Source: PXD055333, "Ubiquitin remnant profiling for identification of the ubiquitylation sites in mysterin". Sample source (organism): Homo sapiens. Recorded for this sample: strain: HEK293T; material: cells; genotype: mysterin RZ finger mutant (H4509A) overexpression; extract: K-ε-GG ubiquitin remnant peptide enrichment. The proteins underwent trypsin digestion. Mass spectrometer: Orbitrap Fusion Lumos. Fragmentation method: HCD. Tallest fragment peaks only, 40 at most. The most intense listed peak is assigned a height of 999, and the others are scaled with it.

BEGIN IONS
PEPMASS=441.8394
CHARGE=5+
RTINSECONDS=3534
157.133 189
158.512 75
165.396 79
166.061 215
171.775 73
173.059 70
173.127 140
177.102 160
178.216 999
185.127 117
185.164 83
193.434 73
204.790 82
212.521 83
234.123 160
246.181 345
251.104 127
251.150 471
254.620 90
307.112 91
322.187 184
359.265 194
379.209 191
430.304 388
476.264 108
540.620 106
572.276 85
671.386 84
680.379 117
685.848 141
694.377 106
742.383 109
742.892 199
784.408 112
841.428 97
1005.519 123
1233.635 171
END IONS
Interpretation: IHAGPITK[GG]HGEIDYEAIVK, fairly confident, 90%
Calculated mass: 2204.1590 Da; Error: +0.7 ppm; Order not shown by the fragments: I1-H2, I6-D13, Y14-E15, V18-K19
Assigned peaks:
246.18,y2
251.15,b2
322.19,b3
359.27,y3
379.21,b4
430.30,y4
476.26,b5
742.38,b13^2+